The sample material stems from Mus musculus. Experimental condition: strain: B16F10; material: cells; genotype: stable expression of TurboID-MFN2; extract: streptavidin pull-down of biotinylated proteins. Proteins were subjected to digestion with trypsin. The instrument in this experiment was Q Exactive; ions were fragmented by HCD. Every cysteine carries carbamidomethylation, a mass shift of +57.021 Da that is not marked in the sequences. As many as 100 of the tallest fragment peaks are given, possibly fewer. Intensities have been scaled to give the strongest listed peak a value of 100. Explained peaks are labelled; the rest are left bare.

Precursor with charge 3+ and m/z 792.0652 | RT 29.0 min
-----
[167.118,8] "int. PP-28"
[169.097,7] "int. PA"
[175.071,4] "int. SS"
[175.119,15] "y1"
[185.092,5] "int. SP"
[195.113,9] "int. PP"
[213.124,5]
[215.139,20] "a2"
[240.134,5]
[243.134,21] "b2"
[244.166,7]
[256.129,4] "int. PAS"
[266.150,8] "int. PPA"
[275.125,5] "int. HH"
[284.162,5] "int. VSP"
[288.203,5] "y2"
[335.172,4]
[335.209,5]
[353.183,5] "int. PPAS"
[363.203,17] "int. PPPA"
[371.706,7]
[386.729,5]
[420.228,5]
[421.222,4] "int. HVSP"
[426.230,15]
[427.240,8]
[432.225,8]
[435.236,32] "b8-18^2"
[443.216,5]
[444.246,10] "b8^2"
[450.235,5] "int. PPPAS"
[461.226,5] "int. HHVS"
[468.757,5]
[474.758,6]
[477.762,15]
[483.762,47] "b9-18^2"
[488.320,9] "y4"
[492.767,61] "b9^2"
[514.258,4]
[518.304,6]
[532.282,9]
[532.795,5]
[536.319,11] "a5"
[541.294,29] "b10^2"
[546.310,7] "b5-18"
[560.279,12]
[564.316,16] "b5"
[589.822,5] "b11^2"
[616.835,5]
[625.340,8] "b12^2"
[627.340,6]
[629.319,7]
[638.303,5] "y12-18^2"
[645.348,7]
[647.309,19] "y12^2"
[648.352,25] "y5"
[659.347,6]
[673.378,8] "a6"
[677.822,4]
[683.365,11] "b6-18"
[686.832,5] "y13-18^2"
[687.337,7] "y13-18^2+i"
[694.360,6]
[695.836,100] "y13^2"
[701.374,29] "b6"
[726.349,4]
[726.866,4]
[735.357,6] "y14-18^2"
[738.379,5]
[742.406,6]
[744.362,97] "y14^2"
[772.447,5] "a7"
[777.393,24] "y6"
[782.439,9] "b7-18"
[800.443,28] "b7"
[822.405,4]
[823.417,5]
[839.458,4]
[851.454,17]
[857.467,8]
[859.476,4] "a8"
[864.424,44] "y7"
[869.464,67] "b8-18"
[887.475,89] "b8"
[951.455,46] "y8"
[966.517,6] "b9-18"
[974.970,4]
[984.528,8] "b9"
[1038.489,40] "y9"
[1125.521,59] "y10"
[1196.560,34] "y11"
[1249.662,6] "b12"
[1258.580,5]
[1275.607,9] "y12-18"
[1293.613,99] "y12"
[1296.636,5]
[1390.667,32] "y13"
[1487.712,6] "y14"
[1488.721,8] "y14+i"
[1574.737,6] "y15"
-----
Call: ELLAHHVSPPPASSSSECSLIR [0.99]
Modified residues: only the fixed ones
Formula: C101H164N30O34S
Theoretical neutral mass: 2373.1747 Da
Mass error: -0.4 ppm
Matched intensity: 84%
Bond coverage: 17 of 21
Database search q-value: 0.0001
Organism: Mus musculus
Observed mass: 2373.174 Da